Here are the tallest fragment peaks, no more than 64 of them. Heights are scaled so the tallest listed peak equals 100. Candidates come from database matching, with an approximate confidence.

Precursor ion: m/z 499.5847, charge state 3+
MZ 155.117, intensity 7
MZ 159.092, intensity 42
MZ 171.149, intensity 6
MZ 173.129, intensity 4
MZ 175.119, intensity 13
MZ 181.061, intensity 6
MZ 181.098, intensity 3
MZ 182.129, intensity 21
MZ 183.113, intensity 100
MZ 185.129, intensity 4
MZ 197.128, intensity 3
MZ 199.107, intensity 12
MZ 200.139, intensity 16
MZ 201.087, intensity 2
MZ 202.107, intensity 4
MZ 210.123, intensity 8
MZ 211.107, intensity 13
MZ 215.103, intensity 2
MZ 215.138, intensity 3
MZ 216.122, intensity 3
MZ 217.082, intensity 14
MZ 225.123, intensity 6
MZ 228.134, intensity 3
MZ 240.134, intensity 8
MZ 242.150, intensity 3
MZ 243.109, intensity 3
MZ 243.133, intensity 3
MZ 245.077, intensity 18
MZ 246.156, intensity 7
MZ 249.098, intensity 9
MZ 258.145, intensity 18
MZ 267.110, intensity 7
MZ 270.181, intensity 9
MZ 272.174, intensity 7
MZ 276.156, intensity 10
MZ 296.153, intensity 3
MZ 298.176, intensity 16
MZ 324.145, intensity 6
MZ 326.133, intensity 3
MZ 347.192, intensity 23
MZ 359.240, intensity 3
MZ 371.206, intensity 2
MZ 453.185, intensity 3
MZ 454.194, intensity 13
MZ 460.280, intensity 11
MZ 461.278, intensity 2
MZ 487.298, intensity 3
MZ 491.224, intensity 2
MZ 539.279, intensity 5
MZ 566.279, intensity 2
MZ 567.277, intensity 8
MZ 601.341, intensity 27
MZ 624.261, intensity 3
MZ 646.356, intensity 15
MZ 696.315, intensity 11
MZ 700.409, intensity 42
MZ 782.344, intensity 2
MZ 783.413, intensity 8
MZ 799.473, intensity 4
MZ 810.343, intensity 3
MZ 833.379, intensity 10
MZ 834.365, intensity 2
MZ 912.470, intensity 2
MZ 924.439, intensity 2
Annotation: 276.156: y2 +EK; 347.192: y3 +A; 460.280: y4 +I; 646.356: y5 +W; 783.413: y6 +H; 228.134: b2 +QV; 258.145: y2-H2O; 210.123: b2-H2O; 211.107: b2-NH3; 326.133: b3-NH3; 454.194: b4-H2O; 567.277: b5-H2O; 696.315: b6-H2O; 833.379: b7-H2O; 834.365: b7-NH3; 200.139: a2; 371.206: internal-WIA; 453.185: internal-EHW; 159.092: imm W
Best candidate: QVDELEHWIAEK 0.99
Elemental formula: C67H101N17O22; Monoisotopic mass: 1495.7307 Da; Precursor mass error: +1.0 ppm; Matched intensity: 35%; Bond coverage: 6 of 11; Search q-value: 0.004; Protein match: Spectrin beta chain (Sptbn4, Q8VIE5); Position in protein: 1731-1742; Measured neutral mass: 1495.732 Da

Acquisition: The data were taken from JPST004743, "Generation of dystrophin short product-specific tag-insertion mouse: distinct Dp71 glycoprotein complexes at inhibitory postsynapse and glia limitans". The sample originates from Mus musculus. The proteins underwent trypsin digestion. Instrument: Q Exactive; fragmentation: HCD.